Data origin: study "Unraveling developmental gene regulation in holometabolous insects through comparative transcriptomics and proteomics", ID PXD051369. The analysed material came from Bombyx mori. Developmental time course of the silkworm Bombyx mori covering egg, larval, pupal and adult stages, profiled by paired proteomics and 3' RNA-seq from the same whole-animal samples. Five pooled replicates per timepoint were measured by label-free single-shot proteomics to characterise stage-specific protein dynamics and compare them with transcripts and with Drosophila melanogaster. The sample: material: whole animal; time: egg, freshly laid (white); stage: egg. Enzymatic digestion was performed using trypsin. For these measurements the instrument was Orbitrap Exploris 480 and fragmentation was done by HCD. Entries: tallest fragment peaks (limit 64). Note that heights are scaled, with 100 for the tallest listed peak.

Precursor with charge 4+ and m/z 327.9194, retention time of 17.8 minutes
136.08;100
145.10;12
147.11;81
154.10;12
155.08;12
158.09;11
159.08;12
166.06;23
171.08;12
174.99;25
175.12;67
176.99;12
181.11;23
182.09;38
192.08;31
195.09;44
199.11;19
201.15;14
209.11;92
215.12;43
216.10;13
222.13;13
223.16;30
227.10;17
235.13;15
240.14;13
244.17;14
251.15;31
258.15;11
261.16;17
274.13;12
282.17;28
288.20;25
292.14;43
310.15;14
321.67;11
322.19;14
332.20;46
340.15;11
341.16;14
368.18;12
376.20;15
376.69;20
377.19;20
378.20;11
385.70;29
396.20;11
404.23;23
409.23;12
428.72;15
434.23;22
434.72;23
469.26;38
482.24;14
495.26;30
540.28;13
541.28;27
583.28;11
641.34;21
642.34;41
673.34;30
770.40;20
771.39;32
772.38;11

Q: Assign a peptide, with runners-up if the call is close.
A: MAHISQTAHGQK [0.99]

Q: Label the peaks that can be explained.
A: 147.11 -> y1; 235.13 -> y4^2; 258.15 -> y2-NH3; 332.20 -> y3; 340.15 -> b3; 376.20 -> y7-H2O^2; 376.69 -> y7-NH3^2; 428.72 -> y8^2; 469.26 -> y4; 641.34 -> y6

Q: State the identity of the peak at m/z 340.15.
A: For m/z 340.15, the assignment is b3: the first 3 residues (MAH), charge 1+.

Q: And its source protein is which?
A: Eukaryotic translation initiation factor 3 subunit A (A0A8R2APM8), residues 644 to 655.